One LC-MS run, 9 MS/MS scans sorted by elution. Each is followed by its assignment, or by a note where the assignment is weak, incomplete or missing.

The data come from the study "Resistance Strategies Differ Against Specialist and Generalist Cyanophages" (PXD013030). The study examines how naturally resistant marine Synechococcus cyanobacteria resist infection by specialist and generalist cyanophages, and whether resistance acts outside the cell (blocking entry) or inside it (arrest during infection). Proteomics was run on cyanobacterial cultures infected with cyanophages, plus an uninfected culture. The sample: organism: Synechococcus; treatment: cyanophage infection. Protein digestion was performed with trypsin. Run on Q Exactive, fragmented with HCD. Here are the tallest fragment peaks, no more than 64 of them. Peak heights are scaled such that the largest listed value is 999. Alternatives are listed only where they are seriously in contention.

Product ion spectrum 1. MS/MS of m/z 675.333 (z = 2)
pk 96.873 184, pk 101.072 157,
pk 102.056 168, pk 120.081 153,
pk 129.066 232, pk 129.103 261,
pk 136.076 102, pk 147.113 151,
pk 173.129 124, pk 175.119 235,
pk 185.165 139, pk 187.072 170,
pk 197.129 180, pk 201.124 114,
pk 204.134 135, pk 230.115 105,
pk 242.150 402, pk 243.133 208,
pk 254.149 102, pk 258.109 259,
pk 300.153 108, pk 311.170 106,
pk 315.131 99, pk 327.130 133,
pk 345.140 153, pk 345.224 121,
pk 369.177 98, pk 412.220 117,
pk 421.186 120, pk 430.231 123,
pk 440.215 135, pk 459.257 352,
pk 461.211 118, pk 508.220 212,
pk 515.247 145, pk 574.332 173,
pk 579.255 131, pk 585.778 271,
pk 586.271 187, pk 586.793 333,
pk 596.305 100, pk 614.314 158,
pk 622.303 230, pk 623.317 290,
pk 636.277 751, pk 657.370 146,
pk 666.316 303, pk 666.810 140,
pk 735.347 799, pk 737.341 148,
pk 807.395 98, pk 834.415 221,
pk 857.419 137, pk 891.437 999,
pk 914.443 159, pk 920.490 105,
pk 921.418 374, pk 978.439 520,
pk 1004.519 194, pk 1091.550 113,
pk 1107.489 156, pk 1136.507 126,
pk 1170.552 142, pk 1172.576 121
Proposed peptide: AGESLGVVGASGC(+57.02)GK via the M+1 peak [confident, 99%]
Elemental formula: C54H93N17O21S
Calculated monoisotopic mass: 1347.6453 Da
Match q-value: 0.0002
Neutral mass: 1348.651 Da (M+1 peak)
Order not shown by the fragments: A1-G2, G12-C13
Annotated peaks: 147.113 y1, 204.134 y2, 421.186 y4, 508.220 y5, 579.255 y6, 636.277 y7, 735.347 y8, 834.415 y9, 891.437 y10, 1004.519 y11, 1091.550 y12, 129.066 b2, 258.109 b3, 345.140 b4, 515.247 b6, 614.314 b7, 129.103 y1-H2O, 327.130 b4-H2O, 440.215 b5-H2O, 596.305 b7-H2O, 101.072 a2, 230.115 a3, 666.316 prec-NH3(2+), 173.129 int SL-CO, 187.072 int GE, 201.124 int SL, 102.056 immonium E

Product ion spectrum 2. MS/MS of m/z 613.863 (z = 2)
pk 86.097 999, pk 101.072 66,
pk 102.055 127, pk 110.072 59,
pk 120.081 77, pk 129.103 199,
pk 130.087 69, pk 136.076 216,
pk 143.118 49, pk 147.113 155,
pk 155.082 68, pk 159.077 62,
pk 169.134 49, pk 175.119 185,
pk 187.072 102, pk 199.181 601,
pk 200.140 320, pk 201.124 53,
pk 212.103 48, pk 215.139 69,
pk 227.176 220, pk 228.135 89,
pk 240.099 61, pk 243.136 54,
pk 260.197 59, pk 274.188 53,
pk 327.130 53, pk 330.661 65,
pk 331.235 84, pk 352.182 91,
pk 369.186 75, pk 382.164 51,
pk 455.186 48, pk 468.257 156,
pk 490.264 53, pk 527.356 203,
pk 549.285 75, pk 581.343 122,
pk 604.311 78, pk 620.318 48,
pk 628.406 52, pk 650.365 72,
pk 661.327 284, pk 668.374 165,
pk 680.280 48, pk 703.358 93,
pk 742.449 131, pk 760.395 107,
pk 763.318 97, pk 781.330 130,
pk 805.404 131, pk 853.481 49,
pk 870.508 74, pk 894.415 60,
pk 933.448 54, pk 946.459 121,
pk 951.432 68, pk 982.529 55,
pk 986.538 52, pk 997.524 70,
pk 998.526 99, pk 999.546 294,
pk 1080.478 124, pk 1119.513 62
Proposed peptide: LIEQNTPVALK via the M+1 peak [confident, 99%]
Elemental formula: C55H96N14O17
Calculated monoisotopic mass: 1224.7078 Da
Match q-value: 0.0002
Neutral mass: 1225.711 Da (M+1 peak)
Order not shown by the fragments: P7-V8
Annotated peaks: 147.113 y1, 260.197 y2, 331.235 y3, 527.356 y5, 628.406 y6, 742.449 y7, 870.508 y8, 999.546 y9, 227.176 b2, 129.103 y1-H2O, 130.087 y1-NH3, 853.481 y8-NH3, 982.529 y9-NH3, 199.181 a2, 86.097 immonium L/I, 101.072 immonium Q, 102.055 immonium E

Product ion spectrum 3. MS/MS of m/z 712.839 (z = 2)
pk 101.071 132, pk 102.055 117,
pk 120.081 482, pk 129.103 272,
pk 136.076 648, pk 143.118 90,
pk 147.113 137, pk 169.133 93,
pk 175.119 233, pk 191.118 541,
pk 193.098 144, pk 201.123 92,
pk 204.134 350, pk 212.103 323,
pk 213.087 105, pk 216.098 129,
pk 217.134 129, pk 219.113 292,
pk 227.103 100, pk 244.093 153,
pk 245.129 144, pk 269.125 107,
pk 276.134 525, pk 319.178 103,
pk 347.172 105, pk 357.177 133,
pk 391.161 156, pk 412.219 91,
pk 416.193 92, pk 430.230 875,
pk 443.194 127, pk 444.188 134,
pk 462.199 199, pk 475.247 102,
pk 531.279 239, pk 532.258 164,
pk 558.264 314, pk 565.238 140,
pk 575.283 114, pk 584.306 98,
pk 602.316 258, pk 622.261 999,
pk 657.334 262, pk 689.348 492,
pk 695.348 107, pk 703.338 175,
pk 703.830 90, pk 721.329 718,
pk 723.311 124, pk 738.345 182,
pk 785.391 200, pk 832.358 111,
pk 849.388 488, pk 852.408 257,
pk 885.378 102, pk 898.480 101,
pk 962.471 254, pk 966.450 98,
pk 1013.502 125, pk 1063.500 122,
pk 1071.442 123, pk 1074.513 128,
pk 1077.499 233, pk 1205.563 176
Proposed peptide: AFGADLQVGGEM(+15.99)GR via the M+1 peak [confident, 99%]
Elemental formula: C59H94N18O21S
Calculated monoisotopic mass: 1422.6562 Da
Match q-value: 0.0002
Neutral mass: 1423.663 Da (M+1 peak)
Order not shown by the fragments: A1-F2, G10-G13
Annotated peaks: 175.119 y1, 565.238 y5, 622.261 y6, 721.329 y7, 849.388 y8, 962.471 y9, 1077.499 y10, 1205.563 y12, 219.113 b2, 276.134 b3, 347.172 b4, 462.199 b5, 575.283 b6, 703.338 b7, 558.264 y6-CH4SO, 657.334 y7-CH4SO, 785.391 y8-CH4SO, 832.358 y8-NH3, 416.193 y8-H2O(2+), 898.480 y9-CH4SO, 1013.502 y10-CH4SO, 444.188 b5-H2O, 191.118 a2, 319.178 a4, 244.093 int GAD, 357.177 int DLQ, 391.161 int FGAD, 101.071 immonium Q, 102.055 immonium E, 120.081 immonium F

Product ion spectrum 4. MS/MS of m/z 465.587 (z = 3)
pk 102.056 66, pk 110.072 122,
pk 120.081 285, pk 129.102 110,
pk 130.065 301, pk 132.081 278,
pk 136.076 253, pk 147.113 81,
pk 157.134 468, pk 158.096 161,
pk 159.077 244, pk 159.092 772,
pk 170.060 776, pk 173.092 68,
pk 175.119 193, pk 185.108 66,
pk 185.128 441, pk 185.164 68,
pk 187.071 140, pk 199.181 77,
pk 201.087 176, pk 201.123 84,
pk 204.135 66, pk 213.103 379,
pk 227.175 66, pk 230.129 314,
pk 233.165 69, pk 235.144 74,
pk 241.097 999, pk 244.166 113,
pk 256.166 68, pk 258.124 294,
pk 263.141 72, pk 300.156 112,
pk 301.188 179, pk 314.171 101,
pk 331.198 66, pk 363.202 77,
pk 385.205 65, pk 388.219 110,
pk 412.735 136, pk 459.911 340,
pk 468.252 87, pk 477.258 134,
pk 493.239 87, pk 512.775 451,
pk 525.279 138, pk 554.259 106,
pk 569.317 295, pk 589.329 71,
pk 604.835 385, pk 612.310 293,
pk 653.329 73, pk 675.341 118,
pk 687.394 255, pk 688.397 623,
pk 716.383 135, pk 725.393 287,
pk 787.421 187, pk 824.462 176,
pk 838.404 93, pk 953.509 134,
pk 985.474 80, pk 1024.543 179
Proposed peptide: WAIAEVLSH(+57.02)SPK [likely, 70%]
Neutral mass: 1393.739 Da
Annotated peaks: 147.113 y1, 244.166 y2, 331.198 y3, 525.279 y4, 263.141 y4(2+), 612.310 y5, 725.393 y6, 363.202 y6(2+), 824.462 y7, 412.735 y7(2+), 953.509 y8, 477.258 y8(2+), 1024.543 y9, 512.775 y9(2+), 569.317 y10(2+), 604.835 y11(2+), 258.124 b2, 129.102 y1-H2O, 314.171 y3-NH3, 468.252 y8-H2O(2+), 230.129 a2, 459.911 prec-NH3(3+), 256.166 int AIA, 300.156 int AEV, 102.056 immonium E, 110.072 immonium H, 159.092 immonium W

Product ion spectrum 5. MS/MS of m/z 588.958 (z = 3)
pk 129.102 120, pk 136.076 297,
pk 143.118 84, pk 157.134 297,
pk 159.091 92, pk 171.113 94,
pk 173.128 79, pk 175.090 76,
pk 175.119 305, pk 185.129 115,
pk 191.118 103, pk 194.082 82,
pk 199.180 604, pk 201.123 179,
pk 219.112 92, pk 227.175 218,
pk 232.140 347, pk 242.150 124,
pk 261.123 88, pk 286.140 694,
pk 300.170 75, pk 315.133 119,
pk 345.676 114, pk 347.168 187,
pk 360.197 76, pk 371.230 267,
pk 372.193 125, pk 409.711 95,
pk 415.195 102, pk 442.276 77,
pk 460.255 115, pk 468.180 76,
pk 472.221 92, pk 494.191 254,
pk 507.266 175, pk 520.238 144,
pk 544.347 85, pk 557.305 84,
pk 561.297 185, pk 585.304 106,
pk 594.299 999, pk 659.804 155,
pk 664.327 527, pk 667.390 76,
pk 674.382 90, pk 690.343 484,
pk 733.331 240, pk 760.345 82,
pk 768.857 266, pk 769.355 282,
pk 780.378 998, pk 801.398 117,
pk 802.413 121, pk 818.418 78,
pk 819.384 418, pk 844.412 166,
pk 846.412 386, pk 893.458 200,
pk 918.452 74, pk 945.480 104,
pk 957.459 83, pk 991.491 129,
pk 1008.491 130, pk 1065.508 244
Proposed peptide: AERFDNLVEGLTEDR via the M+1 peak [probable, 90%]
Elemental formula: C74H118N22O28
Calculated monoisotopic mass: 1762.8486 Da
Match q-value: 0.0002
Neutral mass: 1763.852 Da (M+1 peak)
Order not shown by the fragments: A1-N6, G10-L11, T12-D14
Annotated peaks: 175.119 y1, 520.238 y4, 690.343 y6, 345.676 y6(2+), 819.384 y7, 918.452 y8, 733.331 b6, 846.412 b7, 945.480 b8, 507.266 y9-H2O(2+), 415.195 b7-NH3(2+), 818.418 a7, 286.140 int VEG

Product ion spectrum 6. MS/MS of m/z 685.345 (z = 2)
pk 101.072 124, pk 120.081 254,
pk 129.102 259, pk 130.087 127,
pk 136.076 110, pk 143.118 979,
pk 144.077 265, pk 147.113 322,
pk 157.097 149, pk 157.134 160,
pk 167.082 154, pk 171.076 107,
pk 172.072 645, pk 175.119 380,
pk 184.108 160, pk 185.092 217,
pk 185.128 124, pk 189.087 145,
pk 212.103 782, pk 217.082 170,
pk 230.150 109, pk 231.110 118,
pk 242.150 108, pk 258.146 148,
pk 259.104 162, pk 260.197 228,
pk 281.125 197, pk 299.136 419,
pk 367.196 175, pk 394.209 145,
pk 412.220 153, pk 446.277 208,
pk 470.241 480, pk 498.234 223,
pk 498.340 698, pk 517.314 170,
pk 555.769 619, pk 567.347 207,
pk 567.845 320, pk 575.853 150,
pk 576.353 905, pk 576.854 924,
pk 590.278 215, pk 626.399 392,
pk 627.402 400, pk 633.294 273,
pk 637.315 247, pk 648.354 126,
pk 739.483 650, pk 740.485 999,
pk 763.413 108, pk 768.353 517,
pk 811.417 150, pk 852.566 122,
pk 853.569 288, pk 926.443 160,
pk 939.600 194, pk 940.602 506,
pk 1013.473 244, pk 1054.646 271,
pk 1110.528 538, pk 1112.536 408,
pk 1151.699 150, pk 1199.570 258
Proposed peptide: (+57.02)-ISSDFFEALQR [unlikely, 30%]
Neutral mass: 1368.675 Da
Annotated peaks: 175.119 y1, 763.413 y6, 1112.536 y9, 1199.570 y10, 258.146 b2, 143.118 a1, 230.150 a2, 101.072 immonium Q, 120.081 immonium F

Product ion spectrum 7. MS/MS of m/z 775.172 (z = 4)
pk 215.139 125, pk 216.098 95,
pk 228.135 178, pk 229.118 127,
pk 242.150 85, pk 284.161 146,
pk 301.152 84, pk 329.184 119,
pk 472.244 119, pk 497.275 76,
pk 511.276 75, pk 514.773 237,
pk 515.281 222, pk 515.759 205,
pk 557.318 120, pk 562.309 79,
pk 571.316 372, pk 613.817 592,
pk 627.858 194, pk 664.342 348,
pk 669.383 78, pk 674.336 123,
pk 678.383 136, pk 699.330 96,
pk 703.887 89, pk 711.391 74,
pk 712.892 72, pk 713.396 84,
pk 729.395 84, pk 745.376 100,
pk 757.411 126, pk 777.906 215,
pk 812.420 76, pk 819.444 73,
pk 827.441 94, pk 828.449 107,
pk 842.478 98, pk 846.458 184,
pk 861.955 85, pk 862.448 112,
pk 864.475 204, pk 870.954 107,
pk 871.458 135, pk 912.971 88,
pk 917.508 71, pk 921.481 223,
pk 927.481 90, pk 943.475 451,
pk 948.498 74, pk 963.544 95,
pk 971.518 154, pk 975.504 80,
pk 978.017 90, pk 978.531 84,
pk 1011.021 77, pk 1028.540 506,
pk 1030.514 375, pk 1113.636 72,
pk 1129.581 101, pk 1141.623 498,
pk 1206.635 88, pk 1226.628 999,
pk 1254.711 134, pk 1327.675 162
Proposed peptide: LSRPSTSLEGLLTSVNLTPVSPTAYAQHR via the M+2 peak [confident, 99%]
Elemental formula: C135H223N39O44
Calculated monoisotopic mass: 3094.6411 Da
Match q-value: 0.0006
Neutral mass: 3096.659 Da (M+2 peak)
Order not shown by the fragments: L1-S7, P22-T23, A26-R29
Annotated peaks: 511.276 y4, 674.336 y5, 745.376 y6, 943.475 y8, 472.244 y8(2+), 1030.514 y9, 515.759 y9(2+), 1129.581 y10, 1226.628 y11, 613.817 y11(2+), 1327.675 y12, 664.342 y12(2+), 777.906 y14(2+), 827.441 y15(2+), 870.954 y16(2+), 921.481 y17(2+), 978.017 y18(2+), 729.395 b7, 842.478 b8, 971.518 b9, 1028.540 b10, 514.773 b10(2+), 1141.623 b11, 571.316 b11(2+), 1254.711 b12, 627.858 b12(2+), 678.383 b13(2+), 828.449 b16(2+), 861.955 y16-H2O(2+), 862.448 y16-NH3(2+), 912.971 y17-NH3(2+), 562.309 b11-H2O(2+), 669.383 b13-H2O(2+), 712.892 b14-H2O(2+), 819.444 b16-H2O(2+), 1113.636 a11, 215.139 int LT, 228.135 int NL, 284.161 int PVS, 301.152 int SVN, 329.184 int NLT, 713.396 b14-H2O(2+)+i, 871.458 y16(2+)+i

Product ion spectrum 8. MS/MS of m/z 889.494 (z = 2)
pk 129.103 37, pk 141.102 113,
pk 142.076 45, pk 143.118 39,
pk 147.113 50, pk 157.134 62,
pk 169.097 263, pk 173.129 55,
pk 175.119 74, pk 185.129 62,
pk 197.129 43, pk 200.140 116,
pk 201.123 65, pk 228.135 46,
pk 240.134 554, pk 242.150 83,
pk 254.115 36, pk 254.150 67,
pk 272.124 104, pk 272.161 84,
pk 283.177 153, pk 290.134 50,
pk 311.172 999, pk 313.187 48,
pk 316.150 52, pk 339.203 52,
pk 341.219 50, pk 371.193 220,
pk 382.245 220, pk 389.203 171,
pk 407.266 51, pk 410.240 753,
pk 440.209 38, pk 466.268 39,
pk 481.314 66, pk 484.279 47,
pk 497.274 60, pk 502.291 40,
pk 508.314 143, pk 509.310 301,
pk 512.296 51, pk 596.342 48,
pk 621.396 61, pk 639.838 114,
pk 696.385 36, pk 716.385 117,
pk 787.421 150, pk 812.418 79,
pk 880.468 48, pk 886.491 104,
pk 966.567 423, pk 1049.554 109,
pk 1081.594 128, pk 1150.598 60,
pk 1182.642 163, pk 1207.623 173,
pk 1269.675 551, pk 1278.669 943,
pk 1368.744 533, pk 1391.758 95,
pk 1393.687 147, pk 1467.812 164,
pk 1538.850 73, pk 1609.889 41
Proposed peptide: PAAAVVSTDPTFITFLK [confident, 99%]
Elemental formula: C84H132N18O24
Calculated monoisotopic mass: 1776.9662 Da
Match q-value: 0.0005
Neutral mass: 1776.973 Da
Order not shown by the fragments: P1-A2, P10-F12, F15-L16
Annotated peaks: 147.113 y1, 407.266 y3, 508.314 y4, 621.396 y5, 966.567 y8, 1081.594 y9, 1182.642 y10, 1269.675 y11, 1368.744 y12, 1467.812 y13, 1538.850 y14, 1609.889 y15, 169.097 b2, 240.134 b3, 311.172 b4, 410.240 b5, 509.310 b6, 596.342 b7, 812.418 b9, 129.103 y1-H2O, 141.102 a2, 283.177 a4, 382.245 a5, 481.314 a6, 242.150 int AAV, 313.187 int AAAV, 341.219 int AAVV

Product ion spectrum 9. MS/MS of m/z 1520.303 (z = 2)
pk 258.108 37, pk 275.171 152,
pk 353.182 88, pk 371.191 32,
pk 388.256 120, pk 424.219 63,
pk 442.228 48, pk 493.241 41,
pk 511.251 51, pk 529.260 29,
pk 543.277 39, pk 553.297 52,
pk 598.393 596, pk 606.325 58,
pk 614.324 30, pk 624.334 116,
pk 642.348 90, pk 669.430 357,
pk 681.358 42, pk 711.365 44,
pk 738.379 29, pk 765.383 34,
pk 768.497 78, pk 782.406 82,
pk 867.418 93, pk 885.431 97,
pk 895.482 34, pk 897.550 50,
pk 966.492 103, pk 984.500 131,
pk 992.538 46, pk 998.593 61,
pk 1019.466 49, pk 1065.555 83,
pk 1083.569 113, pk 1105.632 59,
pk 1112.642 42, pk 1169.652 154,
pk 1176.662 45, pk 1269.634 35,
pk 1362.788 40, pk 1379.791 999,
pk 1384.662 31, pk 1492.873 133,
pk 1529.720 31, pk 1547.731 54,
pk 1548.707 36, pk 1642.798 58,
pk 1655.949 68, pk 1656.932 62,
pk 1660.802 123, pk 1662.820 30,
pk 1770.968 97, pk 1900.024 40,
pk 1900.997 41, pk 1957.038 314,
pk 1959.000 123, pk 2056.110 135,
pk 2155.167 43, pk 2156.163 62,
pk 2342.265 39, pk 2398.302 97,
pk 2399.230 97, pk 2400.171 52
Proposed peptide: no reliable match
Neutral mass: 3038.591 Da